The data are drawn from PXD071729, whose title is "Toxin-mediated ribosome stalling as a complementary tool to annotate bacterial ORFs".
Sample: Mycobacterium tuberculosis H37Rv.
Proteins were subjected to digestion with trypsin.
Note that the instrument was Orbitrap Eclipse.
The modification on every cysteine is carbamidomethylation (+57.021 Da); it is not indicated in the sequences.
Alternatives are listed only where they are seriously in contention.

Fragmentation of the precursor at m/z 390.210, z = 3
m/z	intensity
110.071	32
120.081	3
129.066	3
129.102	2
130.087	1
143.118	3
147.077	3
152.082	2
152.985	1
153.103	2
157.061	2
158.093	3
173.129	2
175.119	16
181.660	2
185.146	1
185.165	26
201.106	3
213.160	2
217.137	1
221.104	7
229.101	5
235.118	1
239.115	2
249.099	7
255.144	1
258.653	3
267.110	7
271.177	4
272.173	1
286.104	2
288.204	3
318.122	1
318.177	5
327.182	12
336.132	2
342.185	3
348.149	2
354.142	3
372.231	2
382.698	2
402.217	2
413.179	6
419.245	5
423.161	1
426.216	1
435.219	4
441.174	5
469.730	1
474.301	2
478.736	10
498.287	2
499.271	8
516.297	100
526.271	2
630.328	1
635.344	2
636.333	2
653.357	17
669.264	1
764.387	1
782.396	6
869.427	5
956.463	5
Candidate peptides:
1) VISSEHPMLR	0.99
Molecular formula: C50H85N15O15S | Theoretical neutral mass: 1167.6070 Da | Backbone bonds with an ion: 8 of 9 | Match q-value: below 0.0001 | Precursor neutral mass: 1167.608 Da | Order taken from the database: V1-I2
Peak assignments: 516.297: y4; 110.071: Imm-H; 185.165: a2; 653.357: y5; 175.119: y1; 327.182: y5++; 478.736: y8++; 499.271: y4-NH3; 267.110: EH internal; 249.099: EH-H2O internal; 782.396: y6; 956.463: y8; 869.427: y7; 441.174: SSEH internal; 419.245: y3; 229.101: PM internal; 271.177: y2-NH3; 435.219: y7++; 288.204: y2; 201.106: PM-CO internal; 354.142: SEH internal; 158.093: y1-NH3; 258.653: y4++; 342.185: PML internal; 526.271: y9-H2O++; 336.132: SEH-H2O internal; 636.333: y5-NH3; 382.698: y6-H2O++; 402.217: y3-NH3; 213.160: b2; 239.115: EH-CO internal; 498.287: y4-H2O; 426.216: y7-H2O++; 235.118: HP internal; 469.730: y8-H2O++; 764.387: y6-H2O